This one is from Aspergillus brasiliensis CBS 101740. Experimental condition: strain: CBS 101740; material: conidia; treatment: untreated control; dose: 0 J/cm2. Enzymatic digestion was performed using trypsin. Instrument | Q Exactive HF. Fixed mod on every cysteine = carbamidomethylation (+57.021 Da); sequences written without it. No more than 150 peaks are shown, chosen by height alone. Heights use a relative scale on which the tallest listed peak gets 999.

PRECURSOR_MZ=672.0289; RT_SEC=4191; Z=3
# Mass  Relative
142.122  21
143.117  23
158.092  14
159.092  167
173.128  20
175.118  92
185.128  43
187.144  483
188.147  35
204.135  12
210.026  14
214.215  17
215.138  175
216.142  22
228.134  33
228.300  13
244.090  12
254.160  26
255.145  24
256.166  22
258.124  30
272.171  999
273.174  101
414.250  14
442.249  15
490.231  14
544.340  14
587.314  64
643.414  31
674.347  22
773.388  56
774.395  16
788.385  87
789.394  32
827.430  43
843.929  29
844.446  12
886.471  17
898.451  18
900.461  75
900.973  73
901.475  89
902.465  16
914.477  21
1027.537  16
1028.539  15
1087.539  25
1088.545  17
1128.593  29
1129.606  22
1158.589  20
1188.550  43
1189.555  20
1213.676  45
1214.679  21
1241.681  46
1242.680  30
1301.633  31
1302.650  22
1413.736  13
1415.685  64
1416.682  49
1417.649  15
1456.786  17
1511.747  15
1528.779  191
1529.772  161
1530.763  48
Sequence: TILNINRTDSLWSLDPR (confidence 0.90)
Formula: C88H144N26O28 | Calculated mass: 2013.0643 Da | Share of listed intensity explained: 60% | Bond coverage: 7 of 16 | From protein: linoleate 8R-lipoxygenase (ASPBRDRAFT_127895, A0A1L9UH05) | Position in protein: 330-346 | Taxon: Aspergillus brasiliensis | Precursor neutral mass: 2013.065 Da | Residues the ladder does not order: T1-I2, N4-S10, S13-D15
What each peak is: y1-NH3+ (158.092), Imm-W (159.092), y1+ (175.118), a2+ (187.144), a2+ M+1 (188.147), b2+ (215.138), b2+ M+1 (216.142), internal LN (228.134), y2-H2O+ (254.160), y2-NH3+ (255.145), y2+ (272.171), y2+ M+1 (273.174), y5+ (587.314), y6+ (773.388), y6+ M+1 (774.395), y14++ (843.929), y7+ (886.471), b10+ (1128.593), b10+ M+1 (1129.606), b11+ (1241.681), b11+ M+1 (1242.680)